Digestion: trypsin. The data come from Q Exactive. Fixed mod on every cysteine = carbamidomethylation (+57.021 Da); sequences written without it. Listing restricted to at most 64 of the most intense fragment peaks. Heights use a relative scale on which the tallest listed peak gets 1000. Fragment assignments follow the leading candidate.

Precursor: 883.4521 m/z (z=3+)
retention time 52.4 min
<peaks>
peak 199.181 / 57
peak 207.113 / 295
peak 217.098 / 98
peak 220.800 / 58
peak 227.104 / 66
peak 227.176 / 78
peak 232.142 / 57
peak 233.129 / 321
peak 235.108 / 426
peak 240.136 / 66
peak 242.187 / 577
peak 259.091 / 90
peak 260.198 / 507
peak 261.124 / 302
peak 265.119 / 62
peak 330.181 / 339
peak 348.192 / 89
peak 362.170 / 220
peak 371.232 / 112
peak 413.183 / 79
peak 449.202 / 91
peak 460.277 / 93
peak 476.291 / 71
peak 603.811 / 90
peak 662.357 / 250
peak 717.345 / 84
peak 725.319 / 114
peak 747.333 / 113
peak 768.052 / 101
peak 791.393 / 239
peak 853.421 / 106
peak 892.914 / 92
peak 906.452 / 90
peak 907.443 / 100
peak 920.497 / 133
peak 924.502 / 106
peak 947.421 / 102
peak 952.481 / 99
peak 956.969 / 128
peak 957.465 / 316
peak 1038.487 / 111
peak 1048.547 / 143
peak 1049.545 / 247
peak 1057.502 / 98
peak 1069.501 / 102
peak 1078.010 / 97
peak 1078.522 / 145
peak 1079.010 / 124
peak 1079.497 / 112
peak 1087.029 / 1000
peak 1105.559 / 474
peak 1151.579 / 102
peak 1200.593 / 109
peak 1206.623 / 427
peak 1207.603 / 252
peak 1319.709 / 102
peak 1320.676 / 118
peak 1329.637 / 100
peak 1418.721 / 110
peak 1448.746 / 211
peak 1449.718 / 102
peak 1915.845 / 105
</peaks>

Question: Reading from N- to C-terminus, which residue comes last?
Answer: The residue is lysine (K).

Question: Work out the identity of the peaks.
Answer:
y2	260.198
y4	460.277
y6	662.357
y7	791.393
y9	1048.547
y10	1105.559
y11	1206.623
y11(2+)	603.811
y12	1319.709
y13	1448.746
y16(2+)	906.452
y17(2+)	956.969
y18(2+)	1038.487
y19(2+)	1087.029
y21(2+)	1207.603
b2	235.108
b3	348.192
b4	476.291
b10	1200.593
b11	1329.637
y2-H2O	242.187
y3-H2O	371.232
y19-H2O(2+)	1078.010
y19-NH3(2+)	1078.522
b2-H2O	217.098
b3-H2O	330.181
b8-NH3	907.443
a2	207.113
internal PY-CO	233.129
internal PY	261.124
internal YT	265.119
internal PYT	362.170
internal PYTSFE	725.319

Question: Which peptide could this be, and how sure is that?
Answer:
  FSLKPYTSFEELTGEKEMAAELK (confident, 99%)

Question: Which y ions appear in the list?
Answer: y2, y4, y6, y7, y9, y10, y11, y12, y13, y16, y17, y18, y19 and y21.

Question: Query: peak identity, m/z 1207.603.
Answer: The ion y21(2+) gives the peak at m/z 1207.603; it corresponds to the last 21 residues (LKPYTSFEELTGEKEMAAELK), charge 2+.